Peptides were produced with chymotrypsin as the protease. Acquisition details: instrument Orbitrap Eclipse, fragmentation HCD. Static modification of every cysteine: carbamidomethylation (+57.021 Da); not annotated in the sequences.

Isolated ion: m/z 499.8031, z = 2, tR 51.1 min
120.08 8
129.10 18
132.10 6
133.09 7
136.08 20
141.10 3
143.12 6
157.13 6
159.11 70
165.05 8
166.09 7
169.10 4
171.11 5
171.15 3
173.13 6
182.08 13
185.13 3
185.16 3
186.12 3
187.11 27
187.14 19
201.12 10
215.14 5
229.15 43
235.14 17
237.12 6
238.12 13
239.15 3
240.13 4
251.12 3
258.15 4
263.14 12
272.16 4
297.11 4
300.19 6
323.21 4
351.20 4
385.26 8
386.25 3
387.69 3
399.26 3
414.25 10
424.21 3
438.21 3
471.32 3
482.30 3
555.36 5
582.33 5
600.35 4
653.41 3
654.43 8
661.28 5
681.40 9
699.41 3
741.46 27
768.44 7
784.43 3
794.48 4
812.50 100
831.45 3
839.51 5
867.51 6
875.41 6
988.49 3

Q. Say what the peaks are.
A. 812.50 = y(8), 159.11 = a(2), 187.11 = b(2), 741.46 = y(7), 414.25 = internal-ASVR, 654.43 = y(6), 768.44 = b(8), 132.10 = y(1), 143.12 = internal-VA-CO, 867.51 = b(9), 582.33 = b(6)-H2O, 171.11 = internal-VA, 839.51 = a(9), 555.36 = y(5), 169.10 = b(2)-H2O, 258.15 = b(3), 240.13 = b(3)-H2O, 600.35 = b(6), 794.48 = y(8)-H2O, 399.26 = y(4)

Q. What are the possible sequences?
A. SVASVRPAVL - 99%

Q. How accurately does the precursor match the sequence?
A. That is an error of -0.4 ppm, since the calculated m/z is 499.8033.